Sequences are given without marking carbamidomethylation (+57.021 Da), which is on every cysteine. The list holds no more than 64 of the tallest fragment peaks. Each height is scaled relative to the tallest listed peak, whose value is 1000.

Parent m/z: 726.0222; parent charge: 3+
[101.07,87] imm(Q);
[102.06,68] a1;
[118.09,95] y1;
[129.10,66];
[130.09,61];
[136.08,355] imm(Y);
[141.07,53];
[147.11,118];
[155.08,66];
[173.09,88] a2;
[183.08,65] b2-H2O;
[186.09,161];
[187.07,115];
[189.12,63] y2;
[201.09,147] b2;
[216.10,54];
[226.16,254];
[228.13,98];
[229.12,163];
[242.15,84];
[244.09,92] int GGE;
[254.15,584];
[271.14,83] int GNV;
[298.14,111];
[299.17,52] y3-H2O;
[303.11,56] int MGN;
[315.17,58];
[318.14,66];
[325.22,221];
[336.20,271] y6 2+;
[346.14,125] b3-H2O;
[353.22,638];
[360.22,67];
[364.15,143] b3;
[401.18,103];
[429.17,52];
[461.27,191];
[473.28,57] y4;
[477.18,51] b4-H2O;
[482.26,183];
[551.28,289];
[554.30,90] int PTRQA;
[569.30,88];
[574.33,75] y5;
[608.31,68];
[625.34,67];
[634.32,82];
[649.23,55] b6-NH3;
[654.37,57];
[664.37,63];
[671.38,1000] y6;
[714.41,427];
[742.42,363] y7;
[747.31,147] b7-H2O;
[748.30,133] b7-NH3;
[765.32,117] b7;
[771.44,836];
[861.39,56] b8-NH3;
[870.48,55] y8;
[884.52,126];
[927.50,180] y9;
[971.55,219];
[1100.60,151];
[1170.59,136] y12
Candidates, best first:
#1 EAYMGNVLQGGEGQAPTRQAV	0.99
Precursor mass error: +3.2 ppm
Share of listed intensity explained: 42%
Source protein: Acetyl-CoA acetyltransferase, mitochondrial (ACAT1, P24752)
Protein's organism: Homo sapiens
Observed mass: 2175.045 Da
Order not fixed by the main ion series: E1-A2, M4-V7, L8-Q9, G10-E12, R18-Q19

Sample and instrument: The sample was taken from Homo sapiens. Conditions of this sample: method: Q Exactive, LC-MS/MS. How were the ions fragmented? By HCD.